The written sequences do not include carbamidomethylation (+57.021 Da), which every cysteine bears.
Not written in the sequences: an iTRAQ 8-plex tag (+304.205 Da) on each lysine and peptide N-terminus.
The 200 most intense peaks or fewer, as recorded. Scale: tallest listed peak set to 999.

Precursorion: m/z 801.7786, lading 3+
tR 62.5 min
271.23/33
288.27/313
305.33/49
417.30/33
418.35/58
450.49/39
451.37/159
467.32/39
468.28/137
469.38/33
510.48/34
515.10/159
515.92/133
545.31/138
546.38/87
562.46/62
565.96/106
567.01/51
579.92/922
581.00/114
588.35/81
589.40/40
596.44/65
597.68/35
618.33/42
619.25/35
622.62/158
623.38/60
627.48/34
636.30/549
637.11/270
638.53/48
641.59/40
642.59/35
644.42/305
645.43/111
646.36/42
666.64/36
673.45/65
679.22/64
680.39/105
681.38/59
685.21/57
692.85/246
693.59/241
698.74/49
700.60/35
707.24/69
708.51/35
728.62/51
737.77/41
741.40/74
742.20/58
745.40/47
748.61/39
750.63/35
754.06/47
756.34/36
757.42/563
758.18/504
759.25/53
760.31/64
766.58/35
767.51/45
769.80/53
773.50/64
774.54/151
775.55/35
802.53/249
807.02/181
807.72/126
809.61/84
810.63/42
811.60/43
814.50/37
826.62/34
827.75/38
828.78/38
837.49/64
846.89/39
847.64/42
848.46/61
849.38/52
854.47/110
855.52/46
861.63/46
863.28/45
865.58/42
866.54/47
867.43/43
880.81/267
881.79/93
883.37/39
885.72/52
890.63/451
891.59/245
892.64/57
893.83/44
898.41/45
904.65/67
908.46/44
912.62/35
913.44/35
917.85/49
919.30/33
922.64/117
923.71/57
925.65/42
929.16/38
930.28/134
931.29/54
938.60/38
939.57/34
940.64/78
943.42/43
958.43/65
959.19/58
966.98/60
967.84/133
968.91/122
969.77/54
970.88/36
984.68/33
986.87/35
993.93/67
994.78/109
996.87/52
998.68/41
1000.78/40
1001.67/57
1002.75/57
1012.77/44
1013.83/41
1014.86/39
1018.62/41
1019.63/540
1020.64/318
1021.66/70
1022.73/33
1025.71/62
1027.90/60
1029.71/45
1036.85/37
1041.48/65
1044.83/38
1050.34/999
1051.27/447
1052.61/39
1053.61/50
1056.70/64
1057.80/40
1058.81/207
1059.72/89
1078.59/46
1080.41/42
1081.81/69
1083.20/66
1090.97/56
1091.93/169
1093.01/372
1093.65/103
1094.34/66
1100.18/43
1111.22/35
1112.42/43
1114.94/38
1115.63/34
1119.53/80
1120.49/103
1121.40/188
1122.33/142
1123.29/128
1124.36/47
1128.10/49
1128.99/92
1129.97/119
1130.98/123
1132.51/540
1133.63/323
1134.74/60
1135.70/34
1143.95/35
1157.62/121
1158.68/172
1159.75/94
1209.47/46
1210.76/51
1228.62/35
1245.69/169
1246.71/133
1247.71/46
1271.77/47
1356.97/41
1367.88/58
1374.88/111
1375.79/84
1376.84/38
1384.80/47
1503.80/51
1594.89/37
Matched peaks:
| m/z | ion |
|---|---|
| 288.27 | y2+ +LR |
| 417.30 | y3+ +E |
| 545.31 | y4+ +Q |
| 644.42 | y5+ +V |
| 890.63 | y7+ +VF |
| 1019.63 | y8+ +E |
| 1132.51 | y9+ +I |
| 1245.69 | y10+ +I |
| 1374.88 | y11+ +E |
| 1503.80 | y12+ +E |
| 468.28 | b1+ +M[+31.9898] |
| 1029.71 | b3+ +KE |
| 1158.68 | b4+ +E |
| 579.92 | b4++ |
| 1271.77 | b5+ +I |
| 636.30 | b5++ |
| 1384.80 | b6+ +I |
| 692.85 | b6++ |
| 757.42 | b7++ +E |
| 807.02 | b8++ +V |
| 880.81 | b9++ +F |
| 930.28 | b10++ +V |
| 1058.81 | b12++ +QE |
| 773.50 | y6-H2O+ |
| 774.54 | y6-NH3+ |
| 469.38 | b1+ isotope |
| 645.43 | y5+ isotope |
| 775.55 | y6-NH3+ isotope |
| 891.59 | y7+ isotope |
| 1020.64 | y8+ isotope |
| 1133.63 | y9+ isotope |
| 1159.75 | b4+ isotope |
| 1246.71 | y10+ isotope |
| 1375.79 | y11+ isotope |
Plausible peptides:
- M[+31.9898]KEEIIEVFVQELR: fairly confident
Elemental formula: C93[13C]14H179N25[15N]2O32S
Precursor mass error: -8.4 ppm
Intensity explained: 38%
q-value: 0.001
Observed mass: 2402.314 Da
Order taken from the database: L13-R14

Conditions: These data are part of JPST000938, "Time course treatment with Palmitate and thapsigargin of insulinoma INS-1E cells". The specimen is from Rattus rattus. Conditions of this sample: material: INS-1E insulinoma cells; strain: INS-1E. Proteins were cut into peptides with trypsin. Mass spectrometer: LTQ Orbitrap Velos. Fragmentation method: CID. Fragment masses are of low resolution, good to about 0.5 m/z.